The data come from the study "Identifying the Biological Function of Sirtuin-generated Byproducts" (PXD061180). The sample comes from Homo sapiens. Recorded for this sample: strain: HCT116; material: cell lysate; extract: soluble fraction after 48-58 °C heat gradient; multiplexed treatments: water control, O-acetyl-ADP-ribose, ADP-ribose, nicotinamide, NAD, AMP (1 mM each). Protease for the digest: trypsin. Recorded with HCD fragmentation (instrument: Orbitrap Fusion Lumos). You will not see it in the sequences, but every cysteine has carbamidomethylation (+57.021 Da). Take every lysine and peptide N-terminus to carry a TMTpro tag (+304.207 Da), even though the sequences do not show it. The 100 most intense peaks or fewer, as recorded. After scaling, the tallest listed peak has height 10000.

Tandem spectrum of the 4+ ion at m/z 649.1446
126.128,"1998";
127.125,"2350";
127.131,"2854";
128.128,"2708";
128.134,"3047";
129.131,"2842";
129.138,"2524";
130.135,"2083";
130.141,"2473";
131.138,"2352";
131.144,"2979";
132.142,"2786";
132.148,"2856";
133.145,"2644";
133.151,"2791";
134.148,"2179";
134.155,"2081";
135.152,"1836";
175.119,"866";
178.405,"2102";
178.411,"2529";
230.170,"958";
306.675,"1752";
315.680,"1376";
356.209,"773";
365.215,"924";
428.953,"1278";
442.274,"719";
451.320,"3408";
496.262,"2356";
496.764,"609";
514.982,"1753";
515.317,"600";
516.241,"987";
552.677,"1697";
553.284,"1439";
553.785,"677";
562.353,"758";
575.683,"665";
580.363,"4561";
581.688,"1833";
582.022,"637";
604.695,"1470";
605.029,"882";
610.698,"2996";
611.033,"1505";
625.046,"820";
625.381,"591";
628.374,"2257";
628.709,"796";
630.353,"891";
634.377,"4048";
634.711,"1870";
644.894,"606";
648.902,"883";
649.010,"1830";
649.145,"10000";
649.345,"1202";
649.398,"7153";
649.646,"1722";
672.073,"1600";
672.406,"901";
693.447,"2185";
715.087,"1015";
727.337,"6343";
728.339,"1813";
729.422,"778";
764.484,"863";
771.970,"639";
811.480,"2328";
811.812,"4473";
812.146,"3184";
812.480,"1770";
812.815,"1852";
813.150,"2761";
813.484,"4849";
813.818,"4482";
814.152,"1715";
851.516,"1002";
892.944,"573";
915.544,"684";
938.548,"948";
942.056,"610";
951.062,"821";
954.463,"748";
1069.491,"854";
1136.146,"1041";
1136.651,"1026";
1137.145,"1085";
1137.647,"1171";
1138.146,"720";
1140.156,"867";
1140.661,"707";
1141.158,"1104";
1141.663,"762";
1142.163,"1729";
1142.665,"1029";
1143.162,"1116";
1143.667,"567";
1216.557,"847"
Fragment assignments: tag reporter (126.128) | tag reporter (127.125) | tag reporter (127.131) | tag reporter (128.128) | tag reporter (128.134) | tag reporter (129.131) | tag reporter (129.138) | tag reporter (130.135) | tag reporter (130.141) | tag reporter (131.138) | tag reporter (131.144) | tag reporter (132.142) | tag reporter (132.148) | tag reporter (133.145) | tag reporter (133.151) | tag reporter (134.148) | tag reporter (134.155) | tag reporter (135.152) | b3 3+ (428.953) | y1 (451.320) | b5 3+ (514.982) | b5 3+ isotope (515.317) | b6 3+ (552.677) | y2-H2O (562.353) | y2 (580.363) | b7 3+ (581.688) | b7 3+ isotope (582.022) | b8 3+ (610.698) | b8 3+ isotope (611.033) | b9 3+ (634.377) | b9 3+ isotope (634.711) | prec-NH3 4+ (644.894) | prec 4+ (649.145) | prec 4+ isotope (649.398) | prec 4+ 2nd isotope (649.646) | b10 3+ (672.073) | b10 3+ isotope (672.406) | y3 (693.447) | b11 3+ (715.087) | y4 (764.484) | b5 2+ (771.970) | y5 (851.516) | b8 2+ (915.544) | y6 (938.548) | b9-H2O 2+ (942.056) | b9 2+ (951.062)
Potential peptides:
* KKDEELSSALEK (secure, 99%)
Mass error: +0.5 ppm; Precursor neutral mass: 2592.549 Da; Stretches of unproven order: K1-D3